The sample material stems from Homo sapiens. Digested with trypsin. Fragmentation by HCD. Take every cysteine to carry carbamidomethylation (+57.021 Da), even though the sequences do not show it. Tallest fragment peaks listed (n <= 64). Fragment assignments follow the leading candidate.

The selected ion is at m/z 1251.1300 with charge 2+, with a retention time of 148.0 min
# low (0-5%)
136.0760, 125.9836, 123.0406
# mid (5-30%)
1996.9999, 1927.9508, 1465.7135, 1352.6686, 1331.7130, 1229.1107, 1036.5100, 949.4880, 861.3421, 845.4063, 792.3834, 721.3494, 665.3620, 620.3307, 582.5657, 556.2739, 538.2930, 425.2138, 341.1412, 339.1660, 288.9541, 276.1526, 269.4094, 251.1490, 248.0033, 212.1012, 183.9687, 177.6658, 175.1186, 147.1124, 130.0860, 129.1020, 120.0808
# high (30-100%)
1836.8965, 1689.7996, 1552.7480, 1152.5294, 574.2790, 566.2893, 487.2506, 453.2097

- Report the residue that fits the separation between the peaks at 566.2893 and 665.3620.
  Observed difference: 99.0727. Matching residue: valine (V). Residue mass: 99.0684.

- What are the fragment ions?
  147.1124 y1
276.1526 y2
487.2506 y4
574.2790 y5
721.3494 y6
792.3834 y7
1152.5294 y10
1352.6686 y12
1465.7135 y13
1552.7480 y14
1689.7996 y15
845.4063 y15++
1836.8965 y16
339.1660 b3
453.2097 b4
566.2893 b5
665.3620 b6
949.4880 b8
1036.5100 b9
1927.9508 b17
129.1020 y1-H2O
130.0860 y1-NH3
556.2739 y5-H2O
1331.7130 b12-H2O
1996.9999 b18-H2O
425.2138 a4
538.2930 a5
212.1012 int. PN
341.1412 int. PNE
120.0808 imm F

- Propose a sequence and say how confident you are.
  (pyro)-QVQNLVFHSLTVTQMAFSPNEK, very strong

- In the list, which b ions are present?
  b3, b4, b5, b6, b8, b9 and b17.

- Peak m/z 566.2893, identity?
  m/z 566.2893 is due to b5, that is, the first 5 residues (QVQNL), charge 1+.